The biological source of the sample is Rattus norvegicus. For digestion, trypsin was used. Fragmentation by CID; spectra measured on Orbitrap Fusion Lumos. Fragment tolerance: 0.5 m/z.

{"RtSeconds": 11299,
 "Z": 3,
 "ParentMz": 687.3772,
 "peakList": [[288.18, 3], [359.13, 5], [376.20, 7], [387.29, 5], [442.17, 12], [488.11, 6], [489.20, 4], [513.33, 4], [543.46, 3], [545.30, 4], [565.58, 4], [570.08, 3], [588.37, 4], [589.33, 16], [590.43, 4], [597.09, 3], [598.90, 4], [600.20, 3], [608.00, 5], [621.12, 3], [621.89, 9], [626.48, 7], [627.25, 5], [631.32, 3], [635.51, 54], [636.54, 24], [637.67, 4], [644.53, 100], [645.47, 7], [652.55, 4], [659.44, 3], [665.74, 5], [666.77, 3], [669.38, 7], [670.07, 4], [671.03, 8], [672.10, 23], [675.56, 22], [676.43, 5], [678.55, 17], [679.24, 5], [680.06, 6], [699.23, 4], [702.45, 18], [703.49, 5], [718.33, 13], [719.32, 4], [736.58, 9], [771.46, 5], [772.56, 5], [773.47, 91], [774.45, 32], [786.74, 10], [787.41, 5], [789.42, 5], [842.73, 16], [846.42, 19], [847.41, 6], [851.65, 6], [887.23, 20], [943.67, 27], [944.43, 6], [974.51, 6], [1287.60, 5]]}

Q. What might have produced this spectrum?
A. [TMT6plex]-IVFIAPTDQGAETEALR
Match probability: 99%
Close rivals: -

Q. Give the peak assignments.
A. y2 at 288.18, y3 at 359.13, b2 at 442.17, y10^2 at 545.30, y5 or b3 at 589.33, b9^2 at 608.00, y12-18^2 at 635.51, y12^2 at 644.53, y13-18^2 at 671.03, b11^2 at 672.10, b4 at 702.45, b4+i at 703.49, y6 at 718.33, y6+i at 719.32, y14^2 or b12^2 at 736.58, y7-18 at 771.46, b5 at 773.47, b5+i at 774.45, b13^2 at 786.74, y7 at 789.42, y8 at 846.42, y8+i at 847.41, b15^2 at 887.23, b16^2 at 943.67, y9 at 974.51, y12 at 1287.60

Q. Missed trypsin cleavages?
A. No site was missed.

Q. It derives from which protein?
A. 55 kDa erythrocyte membrane protein (Mpp1, Q6F6B2), residues 398 to 414.